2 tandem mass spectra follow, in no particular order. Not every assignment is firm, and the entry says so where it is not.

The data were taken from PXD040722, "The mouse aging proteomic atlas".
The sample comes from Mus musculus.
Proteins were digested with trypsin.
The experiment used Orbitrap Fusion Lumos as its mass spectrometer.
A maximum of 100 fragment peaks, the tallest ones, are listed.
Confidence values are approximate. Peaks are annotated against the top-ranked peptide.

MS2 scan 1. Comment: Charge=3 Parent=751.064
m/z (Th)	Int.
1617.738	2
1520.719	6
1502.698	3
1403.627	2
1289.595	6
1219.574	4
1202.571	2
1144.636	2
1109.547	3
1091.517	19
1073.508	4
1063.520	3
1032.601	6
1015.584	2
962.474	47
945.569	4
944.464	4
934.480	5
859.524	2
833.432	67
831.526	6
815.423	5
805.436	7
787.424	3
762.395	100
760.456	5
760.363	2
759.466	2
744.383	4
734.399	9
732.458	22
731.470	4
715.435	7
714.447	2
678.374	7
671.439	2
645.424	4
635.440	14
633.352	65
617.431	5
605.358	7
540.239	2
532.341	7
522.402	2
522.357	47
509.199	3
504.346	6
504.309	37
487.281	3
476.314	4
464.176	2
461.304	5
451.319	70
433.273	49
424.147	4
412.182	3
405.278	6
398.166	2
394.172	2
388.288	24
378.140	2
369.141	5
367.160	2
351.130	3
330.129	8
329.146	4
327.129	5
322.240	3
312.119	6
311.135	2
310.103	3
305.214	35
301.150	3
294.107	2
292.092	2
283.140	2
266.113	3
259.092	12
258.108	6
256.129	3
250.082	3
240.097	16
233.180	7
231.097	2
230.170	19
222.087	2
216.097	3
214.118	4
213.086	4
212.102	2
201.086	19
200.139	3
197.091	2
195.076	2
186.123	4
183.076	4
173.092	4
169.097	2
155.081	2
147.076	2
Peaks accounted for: 169.097 (internal-VN[-17.0265]-28), 173.092 (internal-AE-28), 183.076 (internal-AE-18), 186.123 (internal-NV-28), 197.091 (internal-VN[-17.0265]), 201.086 (internal-AE), 214.118 (internal-NV), 216.097 (internal-QS), 231.097 (internal-EE-28), 240.097 (internal-EQ-18), 258.108 (internal-EQ), 259.092 (internal-EE), 283.140 (internal-SNV-18), 301.150 (internal-SNV), 305.214 (tag ion), 311.135 (internal-NVN[-17.0265]), 312.119 (internal-AEE-18), 330.129 (internal-AEE), 398.166 (internal-SNVN[-17.0265]), 405.278 (a1), 433.273 (b1), 451.319 (y1), 476.314 (a2), 487.281 (b2-17), 504.309 (b2), 504.346 (y2-18), 522.357 (y2), 605.358 (a3), 617.431 (y3-18), 633.352 (b3), 635.440 (y3), 714.447 (y4-18), 715.435 (y4-17), 732.458 (y4), 734.399 (a4), 744.383 (b4-18), 762.395 (b4), 805.436 (a5), 815.423 (b5-18), 831.526 (y5), 833.432 (b5), 934.480 (a6), 944.464 (b6-18), 945.569 (y6), 962.474 (b6), 1032.601 (y7), 1063.520 (a7), 1073.508 (b7-18), 1091.517 (b7), 1219.574 (b8), 1403.627 (b10-17), 1502.698 (b11-17)
First choice: [+304.2071]-QAEEAEEQSNVN[-17.0265]LAK[+304.2071]
Conf.: 75%

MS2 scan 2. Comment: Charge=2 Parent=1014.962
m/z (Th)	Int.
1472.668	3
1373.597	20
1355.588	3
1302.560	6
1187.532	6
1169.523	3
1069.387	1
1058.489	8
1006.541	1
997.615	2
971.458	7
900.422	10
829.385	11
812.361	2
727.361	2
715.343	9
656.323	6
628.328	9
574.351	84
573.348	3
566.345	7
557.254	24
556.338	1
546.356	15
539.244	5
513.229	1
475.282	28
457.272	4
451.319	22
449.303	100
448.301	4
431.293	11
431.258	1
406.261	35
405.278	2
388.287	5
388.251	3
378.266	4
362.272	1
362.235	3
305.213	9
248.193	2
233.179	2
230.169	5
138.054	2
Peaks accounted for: 305.213 (tag ion), 378.266 (a1), 406.261 (b1), 451.319 (y1), 539.244 (b2-18), 557.254 (b2), 566.345 (y2), 628.328 (a3), 656.323 (b3), 715.343 (y3), 727.361 (b4), 812.361 (y4-17), 829.385 (y4), 900.422 (y5), 971.458 (y6), 1058.489 (y7), 1169.523 (y8-18), 1187.532 (y8), 1302.560 (y9), 1355.588 (y10-18), 1373.597 (y10), 1472.668 (y11)
First choice: [+304.2071]-TC[+47.9847]VADESAANC[+45.9877]DK[+304.2071]
Conf.: 40%